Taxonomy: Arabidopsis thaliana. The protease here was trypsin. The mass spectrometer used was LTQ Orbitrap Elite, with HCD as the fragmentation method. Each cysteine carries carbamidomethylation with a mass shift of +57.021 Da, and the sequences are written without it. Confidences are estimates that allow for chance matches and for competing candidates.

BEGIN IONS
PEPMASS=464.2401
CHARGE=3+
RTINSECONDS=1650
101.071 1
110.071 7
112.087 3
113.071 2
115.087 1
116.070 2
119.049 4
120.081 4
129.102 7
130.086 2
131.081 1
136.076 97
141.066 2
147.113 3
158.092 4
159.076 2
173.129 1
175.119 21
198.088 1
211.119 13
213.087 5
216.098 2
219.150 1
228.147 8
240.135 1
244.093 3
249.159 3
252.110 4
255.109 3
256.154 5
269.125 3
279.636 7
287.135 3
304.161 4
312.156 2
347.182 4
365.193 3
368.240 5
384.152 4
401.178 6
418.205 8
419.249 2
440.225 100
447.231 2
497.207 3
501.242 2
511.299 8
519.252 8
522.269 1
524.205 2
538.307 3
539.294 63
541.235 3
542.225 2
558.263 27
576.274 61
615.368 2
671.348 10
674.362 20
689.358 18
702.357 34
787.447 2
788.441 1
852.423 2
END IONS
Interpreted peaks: immonium R-NH3 = 112.087, int(GT-CO) = 131.081, immonium Y = 136.076, int(GT-H2O) = 141.066, y1-NH3 = 158.092, int(GT) = 159.076, y1 = 175.119, int(TN-H2O) = 198.088, b2-NH3 = 211.119, int(PD) = 213.087, int(TN) = 216.098, b2 = 228.147, int(NE) = 244.093, y5-H2O^2+ = 279.636, y2-NH3 = 287.135, y2 = 304.161, int(PDV) = 312.156, y3-NH3 = 401.178, y3 = 418.205, b4 = 440.225, y4-H2O = 501.242, a5 = 511.299, y4 = 519.252, b5-NH3 = 522.269, b5 = 539.294, y5-H2O = 558.263, y5 = 576.274, y6-H2O = 671.348, a6 = 674.362, y6 = 689.358, b6 = 702.357, y7 = 852.423
Interpretation: ARPDVYLGTNER (very strong)
Modified residues: none; Theoretical neutral mass: 1389.7001 Da; Precursor mass error: -1.2 ppm; Cleavages seen: 9 of 11; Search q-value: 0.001; Observed mass: 1389.698 Da